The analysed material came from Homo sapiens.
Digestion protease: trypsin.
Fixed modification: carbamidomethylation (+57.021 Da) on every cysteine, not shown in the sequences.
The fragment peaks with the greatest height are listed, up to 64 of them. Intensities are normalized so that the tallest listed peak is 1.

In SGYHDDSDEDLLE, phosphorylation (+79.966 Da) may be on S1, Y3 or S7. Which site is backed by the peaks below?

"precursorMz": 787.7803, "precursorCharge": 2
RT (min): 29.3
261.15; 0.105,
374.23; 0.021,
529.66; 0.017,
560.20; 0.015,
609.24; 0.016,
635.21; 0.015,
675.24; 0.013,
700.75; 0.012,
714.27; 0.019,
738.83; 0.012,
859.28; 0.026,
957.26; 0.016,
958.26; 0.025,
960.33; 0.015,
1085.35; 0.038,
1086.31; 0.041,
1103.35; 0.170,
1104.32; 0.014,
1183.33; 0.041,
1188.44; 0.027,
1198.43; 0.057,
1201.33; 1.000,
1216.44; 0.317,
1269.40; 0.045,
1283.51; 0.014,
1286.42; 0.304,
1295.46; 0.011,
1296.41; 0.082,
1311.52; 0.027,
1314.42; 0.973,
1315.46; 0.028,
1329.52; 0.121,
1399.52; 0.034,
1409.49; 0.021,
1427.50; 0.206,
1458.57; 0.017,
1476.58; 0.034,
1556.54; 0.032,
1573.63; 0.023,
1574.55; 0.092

The modification is on S7: SGYHDDS(+79.97)DEDLLE. A modification at S7 accounts for b5 at 560.20 and b6 at 675.24, whereas one at Y3 does not. The evidence from b5 at 560.20 and b6 at 675.24 fits S7 and not S1.

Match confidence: very high, 99%
Peak identities:
  261.15 y2
  374.23 y3
  560.20 b5
  675.24 b6
  859.28 b8-H3PO4
  957.26 b8
  1086.31 b9
  1103.35 b10-H3PO4
  1183.33 b10-H2O
  1201.33 b10
  1216.44 b11-H3PO4
  1286.42 a11
  1296.41 b11-H2O
  1314.42 b11
  1329.52 b12-H3PO4
  1409.49 b12-H2O
  1427.50 b12
  1574.55 precursor